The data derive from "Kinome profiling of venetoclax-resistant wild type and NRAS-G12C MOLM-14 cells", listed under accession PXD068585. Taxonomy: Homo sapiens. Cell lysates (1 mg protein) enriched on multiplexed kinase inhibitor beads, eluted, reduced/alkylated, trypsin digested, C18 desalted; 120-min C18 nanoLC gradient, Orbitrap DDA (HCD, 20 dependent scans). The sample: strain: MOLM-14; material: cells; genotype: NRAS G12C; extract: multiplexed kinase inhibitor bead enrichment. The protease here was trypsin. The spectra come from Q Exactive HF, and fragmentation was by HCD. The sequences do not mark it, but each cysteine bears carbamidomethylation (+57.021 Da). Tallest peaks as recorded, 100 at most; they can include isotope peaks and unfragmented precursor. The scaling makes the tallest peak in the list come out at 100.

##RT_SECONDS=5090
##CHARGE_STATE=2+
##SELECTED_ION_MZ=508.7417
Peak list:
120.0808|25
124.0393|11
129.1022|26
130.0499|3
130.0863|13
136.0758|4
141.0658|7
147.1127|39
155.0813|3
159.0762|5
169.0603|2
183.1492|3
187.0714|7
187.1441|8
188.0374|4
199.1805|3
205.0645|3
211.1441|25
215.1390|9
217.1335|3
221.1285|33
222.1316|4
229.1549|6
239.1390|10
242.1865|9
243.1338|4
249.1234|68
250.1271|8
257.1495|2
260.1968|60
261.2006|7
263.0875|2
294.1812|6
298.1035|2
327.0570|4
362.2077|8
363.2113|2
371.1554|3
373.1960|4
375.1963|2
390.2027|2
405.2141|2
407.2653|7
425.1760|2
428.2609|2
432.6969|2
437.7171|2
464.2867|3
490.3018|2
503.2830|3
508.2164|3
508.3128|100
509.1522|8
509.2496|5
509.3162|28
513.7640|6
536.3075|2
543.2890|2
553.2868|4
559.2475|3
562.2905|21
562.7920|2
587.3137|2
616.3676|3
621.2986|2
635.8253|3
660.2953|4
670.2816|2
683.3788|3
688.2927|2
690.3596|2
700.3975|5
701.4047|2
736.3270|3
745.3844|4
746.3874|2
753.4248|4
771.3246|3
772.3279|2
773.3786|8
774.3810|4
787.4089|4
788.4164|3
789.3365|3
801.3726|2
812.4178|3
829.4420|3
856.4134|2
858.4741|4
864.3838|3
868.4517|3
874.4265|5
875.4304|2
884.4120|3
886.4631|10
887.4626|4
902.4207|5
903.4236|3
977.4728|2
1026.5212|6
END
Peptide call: GM[Oxidation]EFLEFK (0.99)
Mods: oxidation on M2; Elemental formula: C47H69N9O14S; Mass error: +0.4 ppm; Bond coverage: 5 of 7; Protein: Receptor-type tyrosine-protein kinase FLT3 (FLT3, P36888); Location: 798-805; Measured neutral mass: 1015.469 Da; Order not fixed by the main ion series: G1-M2, L5-E6
Peak annotations: 120.0808 -> imm(F) | 129.1022 -> y1-H2O | 130.0863 -> y1-NH3 | 141.0658 -> b2-CH4SO | 147.1127 -> y1 | 205.0645 -> b2 | 294.1812 -> y2 | 405.2141 -> y3-H2O | 536.3075 -> y4 | 683.3788 -> y5 | 812.4178 -> y6